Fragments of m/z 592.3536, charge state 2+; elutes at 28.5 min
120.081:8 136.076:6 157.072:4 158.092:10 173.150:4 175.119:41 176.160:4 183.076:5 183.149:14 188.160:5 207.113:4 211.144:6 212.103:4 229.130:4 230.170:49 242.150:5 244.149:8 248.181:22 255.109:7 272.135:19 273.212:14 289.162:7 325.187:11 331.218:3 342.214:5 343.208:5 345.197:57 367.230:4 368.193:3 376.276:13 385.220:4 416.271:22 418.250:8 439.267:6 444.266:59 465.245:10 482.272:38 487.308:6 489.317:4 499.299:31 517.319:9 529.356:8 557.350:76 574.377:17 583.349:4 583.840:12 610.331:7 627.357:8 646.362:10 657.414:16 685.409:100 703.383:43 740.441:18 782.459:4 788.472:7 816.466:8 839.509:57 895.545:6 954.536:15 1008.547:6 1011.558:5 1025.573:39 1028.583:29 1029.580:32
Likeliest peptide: (+229.16)-DVLQPLNR
Match confidence: secure
Formula: C49[13C]4H91N14[15N]O15
Error: +0.2 ppm
Bonds covered: 7 of 7
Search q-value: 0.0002
Protein match: SH3 domain-binding protein 1 (Sh3bp1, D3ZFJ3)
Protein positions: 122-129
Organism: Rattus norvegicus
Order not fixed by the main ion series: none
Fragment ions:
158.092 y1-NH3
175.119 y1
183.149 internal PL-CO
211.144 internal PL
230.170 intact tag
242.150 internal LQ
272.135 y2-NH3
289.162 y2
325.187 internal PLN
345.197 b1
385.220 y3-NH3
416.271 a2
444.266 b2
482.272 y4-NH3
499.299 y4
529.356 a3
557.350 b3
583.349 parent-H2O++
583.840 parent-NH3++
610.331 y5-NH3
627.357 y5
657.414 a4
685.409 b4
740.441 y6
782.459 b5
839.509 y7
895.545 b6

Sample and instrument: Source organism: Rattus norvegicus. Conditions of this sample: material: whole brain. Protease for the digest: trypsin. Instrument: Orbitrap Fusion (fragmentation by HCD).